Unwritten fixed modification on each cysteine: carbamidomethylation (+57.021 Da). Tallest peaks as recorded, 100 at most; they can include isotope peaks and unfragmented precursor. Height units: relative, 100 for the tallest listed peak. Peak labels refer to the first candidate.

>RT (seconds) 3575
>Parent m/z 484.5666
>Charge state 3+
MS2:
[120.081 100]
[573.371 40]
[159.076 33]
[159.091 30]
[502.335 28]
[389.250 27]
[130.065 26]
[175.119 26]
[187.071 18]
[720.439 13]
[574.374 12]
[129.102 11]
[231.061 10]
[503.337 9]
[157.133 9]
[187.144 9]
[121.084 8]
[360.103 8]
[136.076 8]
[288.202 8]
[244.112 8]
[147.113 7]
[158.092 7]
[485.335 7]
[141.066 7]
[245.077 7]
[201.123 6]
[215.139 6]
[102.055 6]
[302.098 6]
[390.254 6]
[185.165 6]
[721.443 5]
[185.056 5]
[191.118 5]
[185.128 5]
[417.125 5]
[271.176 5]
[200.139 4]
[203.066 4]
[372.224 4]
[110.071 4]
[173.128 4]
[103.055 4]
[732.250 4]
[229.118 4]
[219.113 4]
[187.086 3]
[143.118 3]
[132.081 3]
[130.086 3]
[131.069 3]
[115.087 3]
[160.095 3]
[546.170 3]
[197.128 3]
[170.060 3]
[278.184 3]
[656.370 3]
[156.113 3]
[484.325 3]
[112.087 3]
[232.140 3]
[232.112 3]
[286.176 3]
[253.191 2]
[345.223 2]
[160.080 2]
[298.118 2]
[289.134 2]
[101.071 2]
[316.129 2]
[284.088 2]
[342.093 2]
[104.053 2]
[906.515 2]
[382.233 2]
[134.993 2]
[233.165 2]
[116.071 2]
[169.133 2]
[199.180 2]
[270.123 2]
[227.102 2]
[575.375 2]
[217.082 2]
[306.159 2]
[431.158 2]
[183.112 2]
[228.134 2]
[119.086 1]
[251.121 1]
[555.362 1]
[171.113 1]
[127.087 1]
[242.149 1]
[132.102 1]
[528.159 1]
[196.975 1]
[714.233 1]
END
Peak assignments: 102.055 is immonium E, 112.087 is immonium R-17, 120.081 is immonium F, 121.084 is immonium F iso1, 157.133 is AL-28 internal, 158.092 is y1-17, 159.076 is a2, 159.091 is immonium W, 160.080 is a2 iso1, 160.095 is immonium W iso1, 175.119 is y1, 185.128 is AL internal, 187.071 is b2, 187.144 is LT-28 internal, 191.118 is FA-28 internal, 197.128 is LT-18 internal, 203.066 is DD-28 internal, 215.139 is LT internal, 217.082 is DE-28 internal, 219.113 is FA internal, 231.061 is DD internal, 245.077 is DE internal, 271.176 is y2-17, 278.184 is y5-18^2, 284.088 is b3-18, 286.176 is ALT internal, 288.202 is y2, 298.118 is EW-18 internal, 302.098 is b3, 316.129 is EW internal, 342.093 is DDE-18 internal, 360.103 is DDE internal, 372.224 is y3-17, 389.250 is y3, 390.254 is y3 iso1, 417.125 is b4, 431.158 is DEW internal, 484.325 is y4-18, 502.335 is y4, 503.337 is y4 iso1, 528.159 is b5-18, 546.170 is b5, 555.362 is y5-18, 573.371 is y5, 574.374 is y5 iso1, 575.375 is y5 iso2, 714.233 is b6-18, 720.439 is y6, 721.443 is y6 iso1, 732.250 is b6, 906.515 is y7
Call: DADDEWFALTLR
Chance of being right: 99%
Formula: C65H94N16O22
Monoisotopic mass: 1450.6729 Da
Intensity explained: 73%
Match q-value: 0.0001
Source protein: Iron(III) ABC transporter, periplasmic iron-compound-binding protein (fbpA, B6EL20)
Protein's organism: Aliivibrio salmonicida
Order taken from the database: D1-A2

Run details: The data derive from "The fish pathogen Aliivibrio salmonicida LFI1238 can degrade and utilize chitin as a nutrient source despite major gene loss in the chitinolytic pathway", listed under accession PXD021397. Source species: Aliivibrio salmonicida LFI1238. Sample conditions: strain: LFI1238; medium: minimal medium with 1% beta-chitin as sole carbon source; time: mid-exponential phase. Proteins were digested with trypsin. The instrument in this experiment was Q Exactive; ions were fragmented by HCD.